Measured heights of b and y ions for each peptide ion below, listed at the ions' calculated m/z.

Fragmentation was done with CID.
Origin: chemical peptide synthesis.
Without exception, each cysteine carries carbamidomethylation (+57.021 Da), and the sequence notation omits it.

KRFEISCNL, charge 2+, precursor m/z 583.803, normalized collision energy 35
246.145 -> 9.3 [y2]
285.203 -> 5.1 [b2]
381.219 -> 1.7 [b6^2]
406.175 -> 11.0 [y3]
432.272 -> 3.8 [b3]
461.234 -> 7.4 [b7^2]
493.208 -> 15.9 [y4]
518.256 -> 100.0 [b8^2]
561.314 -> 63.9 [b4]
606.292 -> 5.3 [y5]
674.398 -> 51.1 [b5]
735.334 -> 1.2 [y6]
761.430 -> 11.3 [b6]
882.403 -> 3.4 [y7]
921.461 -> 6.8 [b7]
1035.504 -> 1.8 [b8]
1038.504 -> 7.4 [y8]

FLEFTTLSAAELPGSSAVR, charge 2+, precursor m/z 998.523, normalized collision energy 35
345.224 -> 1.3 [y3]
390.202 -> 0.8 [b3]
432.257 -> 1.9 [y4]
458.248 -> 0.8 [y9^2]
519.289 -> 1.8 [y5]
529.285 -> 1.1 [y11^2]
576.310 -> 1.2 [y6]
629.344 -> 0.6 [y13^2]
638.318 -> 2.3 [b5]
673.363 -> 100.0 [y7]
730.391 -> 1.3 [y15^2]
739.366 -> 2.9 [b6]
786.447 -> 31.0 [y8]
803.925 -> 3.3 [y16^2]
852.450 -> 8.1 [b7]
868.447 -> 5.6 [y17^2]
915.489 -> 23.5 [y9]
924.989 -> 5.0 [y18^2]
939.482 -> 7.4 [b8]
986.527 -> 26.3 [y10]
1010.519 -> 8.2 [b9]
1057.564 -> 15.6 [y11]
1081.556 -> 7.6 [b10]
1144.596 -> 33.8 [y12]
1210.599 -> 22.5 [b11]
1257.680 -> 8.0 [y13]
1323.683 -> 31.9 [b12]
1358.727 -> 4.6 [y14]
1420.736 -> 1.8 [b13]
1459.775 -> 2.9 [y15]
1477.757 -> 1.9 [b14]
1564.789 -> 1.6 [b15]
1606.844 -> 1.4 [y16]
1651.821 -> 0.7 [b16]
1722.859 -> 0.9 [b17]
1735.886 -> 1.8 [y17]
1821.927 -> 2.4 [b18]
1848.970 -> 1.4 [y18]

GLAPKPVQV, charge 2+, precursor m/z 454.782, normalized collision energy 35
171.113 -> 23.7 [b2]
234.152 -> 0.2 [b5^2]
242.150 -> 47.4 [b3]
246.145 -> 5.7 [y2]
332.213 -> 0.4 [b7^2]
334.211 -> 66.6 [y6^2]
339.203 -> 3.0 [b4]
345.213 -> 1.3 [y3]
369.729 -> 84.5 [y7^2]
396.242 -> 62.2 [b8^2]
426.271 -> 9.3 [y8^2]
442.266 -> 1.9 [y4]
467.298 -> 0.5 [b5]
564.350 -> 0.5 [b6]
570.361 -> 1.7 [y5]
663.419 -> 12.0 [b7]
667.414 -> 100.0 [y6]
738.451 -> 17.9 [y7]
791.477 -> 18.5 [b8]
851.535 -> 0.1 [y8]

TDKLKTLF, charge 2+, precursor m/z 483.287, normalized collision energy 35
166.086 -> 26.1 [y1]
217.082 -> 17.5 [b2]
279.170 -> 14.9 [y2]
311.202 -> 0.4 [y5^2]
344.205 -> 2.5 [b6^2]
345.177 -> 19.0 [b3]
375.250 -> 100.0 [y6^2]
380.218 -> 5.3 [y3]
400.747 -> 69.1 [b7^2]
432.763 -> 23.0 [y7^2]
458.261 -> 31.6 [b4]
508.313 -> 34.9 [y4]
586.356 -> 28.7 [b5]
621.397 -> 59.2 [y5]
687.404 -> 11.0 [b6]
749.492 -> 37.0 [y6]
800.488 -> 36.8 [b7]
864.519 -> 2.9 [y7]

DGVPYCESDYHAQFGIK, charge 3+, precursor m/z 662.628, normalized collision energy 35
232.647 -> 0.1 [y4^2]
260.197 -> 0.1 [y2]
272.124 -> 9.5 [b3]
317.218 -> 0.1 [y3]
332.195 -> 0.1 [y6^2]
369.177 -> 0.2 [b4]
464.287 -> 0.3 [y4]
482.256 -> 3.2 [y8^2]
532.240 -> 0.4 [b5]
539.769 -> 0.4 [y9^2]
583.285 -> 0.5 [y10^2]
592.345 -> 0.3 [y5]
647.807 -> 0.9 [y11^2]
663.382 -> 0.1 [y6]
692.271 -> 0.1 [b6]
727.822 -> 1.9 [y12^2]
800.441 -> 0.3 [y7]
809.354 -> 2.3 [y13^2]
821.313 -> 0.1 [b7]
835.333 -> 0.1 [b14^2]
857.880 -> 100.0 [y14^2]
907.414 -> 0.8 [y15^2]
908.345 -> 0.4 [b8]
920.386 -> 0.1 [b16^2]
935.925 -> 0.1 [y16^2]
963.505 -> 0.2 [y8]
1023.372 -> 0.4 [b9]
1078.532 -> 0.1 [y9]
1165.564 -> 0.1 [y10]
1186.436 -> 0.1 [b10]
1294.606 -> 0.1 [y11]
1454.637 -> 0.1 [y12]
1726.680 -> 0.1 [b15]

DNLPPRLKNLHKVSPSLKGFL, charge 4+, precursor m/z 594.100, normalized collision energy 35
230.077 -> 100.0 [b2]
279.170 -> 2.1 [y2]
289.189 -> 0.4 [y5^2]
312.187 -> 1.0 [b8^3]
332.705 -> 0.9 [y6^2]
336.192 -> 1.8 [y3]
343.161 -> 27.9 [b3]
347.188 -> 1.1 [b6^2]
350.201 -> 0.8 [b9^3]
359.222 -> 1.1 [y10^3]
381.231 -> 23.3 [y7^2]
404.908 -> 1.7 [y11^3]
424.747 -> 9.8 [y8^2]
433.582 -> 2.8 [b11^3]
440.214 -> 2.1 [b4]
442.603 -> 1.7 [y12^3]
464.287 -> 9.5 [y4]
467.777 -> 4.6 [b8^2]
474.282 -> 3.0 [y9^2]
476.281 -> 21.2 [b12^3]
480.617 -> 14.1 [y13^3]
509.304 -> 73.6 [b13^3]
523.315 -> 8.1 [y14^3]
537.267 -> 44.3 [b5]
538.314 -> 55.1 [b14^3]
538.329 -> 55.1 [y10^2]
561.010 -> 23.3 [y15^3]
577.371 -> 19.8 [y5]
581.341 -> 18.2 [b10^2]
599.676 -> 3.6 [b16^3]
606.859 -> 15.3 [y11^2]
613.044 -> 7.3 [y16^3]
637.371 -> 12.6 [b17^3]
645.395 -> 62.0 [y17^3]
649.870 -> 11.2 [b11^2]
663.401 -> 14.8 [y12^2]
664.403 -> 16.2 [y6]
693.368 -> 10.1 [b6]
699.076 -> 11.5 [b19^3]
713.917 -> 10.6 [b12^2]
720.422 -> 46.2 [y13^2]
753.455 -> 13.9 [y20^3]
761.456 -> 39.7 [y7]
763.452 -> 24.6 [b13^2]
784.470 -> 21.1 [y14^2]
806.968 -> 12.5 [b14^2]
841.012 -> 5.0 [y15^2]
848.488 -> 46.1 [y8]
855.494 -> 1.3 [b15^2]
934.547 -> 5.9 [b8]
947.556 -> 22.6 [y9]
955.552 -> 1.8 [b17^2]
967.589 -> 0.9 [y17^2]
1019.600 -> 0.2 [b18^2]
1048.590 -> 0.3 [b9]
1072.657 -> 0.2 [y19^2]
1075.651 -> 3.0 [y10]
1121.645 -> 0.2 [b20^2]
1161.674 -> 0.3 [b10]
1212.710 -> 0.2 [y11]
1298.733 -> 0.1 [b11]
1325.794 -> 0.1 [y12]

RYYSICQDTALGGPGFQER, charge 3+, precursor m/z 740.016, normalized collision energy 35
216.614 -> 0.1 [y3^2]
242.121 -> 0.5 [b3^2]
290.148 -> 0.4 [y4^2]
304.162 -> 2.7 [y2]
320.172 -> 0.5 [b2]
342.179 -> 0.4 [b5^2]
367.185 -> 11.7 [y6^2]
395.696 -> 13.0 [y7^2]
422.195 -> 0.6 [b6^2]
424.206 -> 6.5 [y8^2]
432.220 -> 10.5 [y3]
480.749 -> 11.8 [y9^2]
483.235 -> 1.8 [b3]
486.224 -> 1.3 [b7^2]
516.267 -> 4.0 [y10^2]
543.737 -> 1.1 [b8^2]
566.791 -> 2.4 [y11^2]
570.267 -> 2.0 [b4]
579.289 -> 8.6 [y4]
594.261 -> 10.5 [b9^2]
624.304 -> 4.0 [y12^2]
629.780 -> 35.2 [b10^2]
636.310 -> 8.6 [y5]
683.351 -> 14.5 [b5]
686.322 -> 88.9 [b11^2]
688.334 -> 4.6 [y13^2]
714.832 -> 84.1 [b12^2]
733.363 -> 38.8 [y6]
743.343 -> 0.5 [b13^2]
768.349 -> 5.2 [y14^2]
790.384 -> 58.7 [y7]
820.380 -> 8.9 [b15^2]
824.891 -> 2.9 [y15^2]
843.382 -> 4.8 [b6]
847.406 -> 100.0 [y8]
868.407 -> 4.9 [y16^2]
949.939 -> 2.3 [y17^2]
957.944 -> 13.8 [b17^2]
960.490 -> 22.5 [y9]
971.440 -> 3.4 [b7]
1031.470 -> 4.5 [y18^2]
1031.527 -> 4.5 [y10]
1086.467 -> 1.9 [b8]
1132.575 -> 1.3 [y11]
1187.515 -> 1.5 [b9]
1247.601 -> 1.3 [y12]
1258.552 -> 9.3 [b10]
1371.636 -> 4.0 [b11]
1375.660 -> 0.4 [y13]
1428.658 -> 3.6 [b12]
1485.679 -> 4.2 [b13]
1639.753 -> 0.1 [b15]
1735.807 -> 0.1 [y16]
1786.822 -> 0.1 [b16]

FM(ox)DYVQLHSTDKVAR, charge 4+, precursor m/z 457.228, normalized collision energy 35
173.116 -> 8.4 [y3^2]
175.119 -> 5.9 [y1]
230.470 -> 0.7 [y6^3]
237.163 -> 13.9 [y4^2]
246.156 -> 22.0 [y2]
259.480 -> 0.4 [y7^3]
295.111 -> 26.3 [b2]
305.167 -> 7.8 [y8^3]
342.861 -> 8.5 [y9^3]
345.201 -> 39.2 [y6^2]
345.224 -> 39.2 [y3]
385.547 -> 5.6 [y10^3]
388.717 -> 26.1 [y7^2]
410.138 -> 15.8 [b3]
418.570 -> 30.3 [y11^3]
472.925 -> 43.8 [y12^3]
473.319 -> 43.8 [y4]
494.562 -> 2.7 [b12^3]
513.788 -> 34.8 [y9^2]
525.739 -> 5.5 [b8^2]
551.264 -> 5.3 [b14^3]
560.279 -> 100.0 [y14^3]
569.255 -> 47.9 [b9^2]
573.201 -> 29.3 [b4]
577.817 -> 59.6 [y10^2]
588.346 -> 21.1 [y5]
627.352 -> 30.1 [y11^2]
672.270 -> 13.1 [b5]
677.293 -> 20.9 [b11^2]
689.394 -> 6.7 [y6]
708.883 -> 10.1 [y12^2]
741.340 -> 14.3 [b12^2]
766.397 -> 4.3 [y13^2]
776.426 -> 9.3 [y7]
790.874 -> 0.1 [b13^2]
800.328 -> 11.6 [b6]
826.393 -> 0.4 [b14^2]
913.412 -> 2.6 [b7]
913.485 -> 2.6 [y8]
1050.471 -> 0.1 [b8]
1137.503 -> 0.1 [b9]
1238.551 -> 0.4 [b10]
1353.578 -> 0.8 [b11]

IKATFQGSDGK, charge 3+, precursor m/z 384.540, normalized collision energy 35
147.113 -> 0.4 [y1]
157.115 -> 0.1 [b3^2]
203.600 -> 1.2 [y4^2]
204.134 -> 31.2 [y2]
207.639 -> 0.2 [b4^2]
232.111 -> 1.8 [y5^2]
242.186 -> 10.2 [b2]
281.173 -> 13.0 [b5^2]
296.140 -> 16.6 [y6^2]
313.223 -> 2.2 [b3]
319.161 -> 2.4 [y3]
345.203 -> 61.0 [b6^2]
369.674 -> 12.5 [y7^2]
373.713 -> 4.4 [b7^2]
406.193 -> 7.4 [y4]
414.271 -> 6.0 [b4]
420.198 -> 1.3 [y8^2]
455.717 -> 18.2 [y9^2]
463.215 -> 100.0 [y5]
474.743 -> 30.4 [b9^2]
503.254 -> 1.4 [b10^2]
519.764 -> 24.9 [y10^2]
561.340 -> 13.9 [b5]
591.273 -> 9.2 [y6]
689.398 -> 2.9 [b6]
738.342 -> 1.1 [y7]
746.420 -> 0.2 [b7]
833.452 -> 0.1 [b8]
910.427 -> 0.1 [y9]

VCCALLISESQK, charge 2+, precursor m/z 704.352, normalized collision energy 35
260.106 -> 10.5 [b2]
275.171 -> 1.2 [y2]
346.185 -> 0.3 [y6^2]
362.203 -> 10.7 [y3]
420.137 -> 6.3 [b3]
459.269 -> 0.1 [y8^2]
491.174 -> 27.8 [b4]
491.246 -> 27.8 [y4]
574.803 -> 2.8 [y10^2]
578.278 -> 100.0 [y5]
604.258 -> 27.5 [b5]
654.818 -> 19.4 [y11^2]
691.362 -> 51.2 [y6]
717.342 -> 30.2 [b6]
804.446 -> 54.9 [y7]
830.426 -> 70.8 [b7]
917.458 -> 34.3 [b8]
917.530 -> 34.3 [y8]
988.567 -> 20.0 [y9]
1046.501 -> 8.6 [b9]
1133.533 -> 2.6 [b10]
1148.598 -> 54.2 [y10]
1261.592 -> 4.2 [b11]
1308.629 -> 0.3 [y11]

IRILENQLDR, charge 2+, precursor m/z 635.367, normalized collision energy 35
175.119 -> 0.1 [y1]
270.192 -> 11.2 [b2]
290.146 -> 4.0 [y2]
313.205 -> 0.3 [b5^2]
323.169 -> 0.5 [y5^2]
370.227 -> 1.5 [b6^2]
383.277 -> 4.1 [b3]
403.230 -> 3.7 [y3]
434.256 -> 2.7 [b7^2]
490.798 -> 0.7 [b8^2]
496.361 -> 13.0 [b4]
500.775 -> 0.3 [y8^2]
531.289 -> 5.3 [y4]
548.311 -> 1.4 [b9^2]
578.825 -> 10.1 [y9^2]
625.403 -> 44.0 [b5]
645.331 -> 38.8 [y5]
739.446 -> 9.3 [b6]
774.374 -> 21.2 [y6]
867.505 -> 16.0 [b7]
887.458 -> 33.0 [y7]
980.589 -> 12.7 [b8]
1000.542 -> 52.8 [y8]
1095.616 -> 100.0 [b9]
1156.643 -> 0.1 [y9]

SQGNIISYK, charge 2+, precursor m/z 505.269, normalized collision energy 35
147.113 -> 0.5 [y1]
216.098 -> 23.8 [b2]
255.650 -> 0.3 [y4^2]
273.119 -> 1.8 [b3]
310.176 -> 4.4 [y2]
369.213 -> 0.3 [y6^2]
387.162 -> 1.8 [b4]
397.208 -> 24.5 [y3]
461.753 -> 4.3 [y8^2]
500.246 -> 0.7 [b5]
510.292 -> 3.9 [y4]
613.330 -> 7.3 [b6]
623.376 -> 5.0 [y5]
700.362 -> 1.3 [b7]
737.419 -> 4.7 [y6]
794.441 -> 100.0 [y7]
863.426 -> 1.8 [b8]
922.499 -> 0.1 [y8]